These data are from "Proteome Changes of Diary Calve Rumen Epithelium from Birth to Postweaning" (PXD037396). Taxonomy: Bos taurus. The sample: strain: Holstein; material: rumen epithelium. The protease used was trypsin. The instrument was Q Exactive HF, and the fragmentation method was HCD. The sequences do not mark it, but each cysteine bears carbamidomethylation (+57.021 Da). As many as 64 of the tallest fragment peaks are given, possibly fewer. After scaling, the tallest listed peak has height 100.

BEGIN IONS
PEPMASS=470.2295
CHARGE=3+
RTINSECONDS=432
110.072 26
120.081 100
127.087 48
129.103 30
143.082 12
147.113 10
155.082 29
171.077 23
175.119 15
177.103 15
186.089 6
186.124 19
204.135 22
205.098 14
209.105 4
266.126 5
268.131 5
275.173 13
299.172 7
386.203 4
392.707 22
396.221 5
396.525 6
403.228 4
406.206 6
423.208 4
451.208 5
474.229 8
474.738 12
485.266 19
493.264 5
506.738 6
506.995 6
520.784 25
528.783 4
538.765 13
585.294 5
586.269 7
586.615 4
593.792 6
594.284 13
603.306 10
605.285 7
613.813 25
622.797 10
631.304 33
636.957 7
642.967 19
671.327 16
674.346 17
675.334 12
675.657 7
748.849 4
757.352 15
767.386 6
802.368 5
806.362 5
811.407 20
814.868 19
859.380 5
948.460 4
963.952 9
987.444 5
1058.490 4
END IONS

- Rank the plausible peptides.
  FGQGAHHAAEQAGK, 0.99

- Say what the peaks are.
  120.08 = imm(F) | 631.30 = y13^2+ | 129.10 = y1-H2O | 110.07 = imm(H) | 204.14 = y2 | 811.41 = y8 | 186.12 = y2-H2O | 674.35 = y7 | 177.10 = a2 | 205.10 = b2 | 538.77 = y11^2+ | 275.17 = y3 | 594.28 = y12-NH3^2+ | 474.74 = y9^2+ | 143.08 = internal AA | 603.31 = y6 | 147.11 = y1 | 622.80 = y13-NH3^2+ | 593.79 = y12-H2O^2+ | 406.21 = y8^2+ | 186.09 = internal GQ | 585.29 = y6-H2O | 859.38 = b9-H2O | 806.36 = b8 | 266.13 = internal GAH | 948.46 = y9 | 386.20 = y4-NH3 | 209.11 = internal AH | 403.23 = y4

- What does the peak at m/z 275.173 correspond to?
  m/z 275.173 represents y3, namely the last 3 residues (AGK), charge 1+.

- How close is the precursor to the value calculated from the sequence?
  Theoretical m/z = 470.2287, thus error = +1.6 ppm.